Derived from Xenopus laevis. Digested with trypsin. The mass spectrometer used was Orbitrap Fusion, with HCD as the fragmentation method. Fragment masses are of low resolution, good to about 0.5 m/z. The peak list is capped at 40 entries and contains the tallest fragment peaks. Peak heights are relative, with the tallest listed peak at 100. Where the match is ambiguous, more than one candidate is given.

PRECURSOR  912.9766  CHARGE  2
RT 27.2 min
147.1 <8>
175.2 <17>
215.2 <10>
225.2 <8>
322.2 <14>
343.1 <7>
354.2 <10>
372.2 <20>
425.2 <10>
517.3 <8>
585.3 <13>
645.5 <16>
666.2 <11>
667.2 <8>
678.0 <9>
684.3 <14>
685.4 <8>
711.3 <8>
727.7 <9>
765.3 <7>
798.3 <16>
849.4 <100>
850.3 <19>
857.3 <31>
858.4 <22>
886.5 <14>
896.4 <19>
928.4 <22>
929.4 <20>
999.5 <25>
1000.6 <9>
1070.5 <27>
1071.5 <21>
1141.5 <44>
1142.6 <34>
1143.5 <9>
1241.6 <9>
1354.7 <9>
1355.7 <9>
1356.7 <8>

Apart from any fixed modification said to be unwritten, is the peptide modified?
No, there is none to report.

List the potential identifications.
ELEVNVAAAAPDKNQQK (confident)

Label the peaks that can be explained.
- y1, 147.1
- y4, 517.3
- y5, 645.5
- y7, 857.3
- y8, 928.4
- y9, 999.5
- y10, 1070.5
- y11, 1141.5
- y13, 1354.7
- y13++, 678.0
- y14++, 727.7
- b3, 372.2
- b5, 585.3
- b6, 684.3
- b2-H2O, 225.2
- b3-H2O, 354.2
- b6-H2O, 666.2
- a2, 215.2
- b6 isotope, 685.4
- y7 isotope, 858.4
- y9 isotope, 1000.6
- y10 isotope, 1071.5
- y11 isotope, 1142.6
- y13 isotope, 1355.7